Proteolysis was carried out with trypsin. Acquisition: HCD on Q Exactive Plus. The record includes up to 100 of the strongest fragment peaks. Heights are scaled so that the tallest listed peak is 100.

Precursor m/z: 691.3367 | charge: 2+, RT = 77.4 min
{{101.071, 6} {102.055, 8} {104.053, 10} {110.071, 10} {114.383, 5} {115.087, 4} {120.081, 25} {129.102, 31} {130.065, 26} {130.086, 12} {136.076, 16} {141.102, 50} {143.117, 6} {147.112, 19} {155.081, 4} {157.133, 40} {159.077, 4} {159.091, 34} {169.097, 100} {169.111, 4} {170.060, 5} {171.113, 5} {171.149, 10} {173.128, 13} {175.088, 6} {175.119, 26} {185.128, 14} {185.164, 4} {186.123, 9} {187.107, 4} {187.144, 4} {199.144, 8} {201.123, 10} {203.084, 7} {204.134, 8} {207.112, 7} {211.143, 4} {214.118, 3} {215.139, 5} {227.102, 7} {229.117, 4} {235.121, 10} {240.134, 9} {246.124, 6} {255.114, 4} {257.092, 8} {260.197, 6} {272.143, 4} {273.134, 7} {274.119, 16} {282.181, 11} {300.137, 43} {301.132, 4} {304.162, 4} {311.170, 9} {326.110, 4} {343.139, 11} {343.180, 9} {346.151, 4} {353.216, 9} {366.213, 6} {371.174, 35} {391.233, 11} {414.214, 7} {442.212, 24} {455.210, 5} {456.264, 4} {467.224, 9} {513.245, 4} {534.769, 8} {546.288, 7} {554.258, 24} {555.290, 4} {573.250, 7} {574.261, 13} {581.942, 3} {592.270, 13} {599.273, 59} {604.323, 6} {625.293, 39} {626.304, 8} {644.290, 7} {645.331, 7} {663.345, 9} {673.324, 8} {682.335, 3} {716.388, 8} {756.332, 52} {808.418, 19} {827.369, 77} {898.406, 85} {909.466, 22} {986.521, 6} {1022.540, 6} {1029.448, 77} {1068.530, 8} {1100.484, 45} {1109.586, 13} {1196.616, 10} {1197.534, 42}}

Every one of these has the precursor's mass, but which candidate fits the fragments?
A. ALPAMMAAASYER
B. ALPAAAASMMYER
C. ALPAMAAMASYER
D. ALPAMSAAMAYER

Result: C, ALPAMAAMASYER. Matched b and y ions stand at 13 for A, 10 for B, 16 for C and 11 for D.

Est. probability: 99%
Fragment matches: y1 at 175.119; y2 at 304.162; y3 at 467.224; y4 at 554.258; y5 at 625.293; y6 at 756.332; y7 at 827.369; y8 at 898.406; y9 at 1029.448; y10 at 1100.484; y11 at 1197.534; y11++ at 599.273; b2 at 185.128; b3 at 282.181; b4 at 353.216; b6 at 555.290; a2 at 157.133; internal PA-CO at 141.102; internal AS at 159.077; internal PA at 169.097; internal AM-CO at 175.088; internal AM at 203.084; internal LP at 211.143; internal PAM at 300.137; internal PAMA at 371.174; internal PAMAA at 442.212; internal PAMAAM at 573.250; immonium E at 102.055; immonium M at 104.053; immonium Y at 136.076
Likely also present: WSSLTGFSEQIK (2+), giving y1 at 147.112; y2 at 260.197; b2 at 274.119; y7 at 808.418; y8 at 909.466; y10 at 1109.586; y11 at 1196.616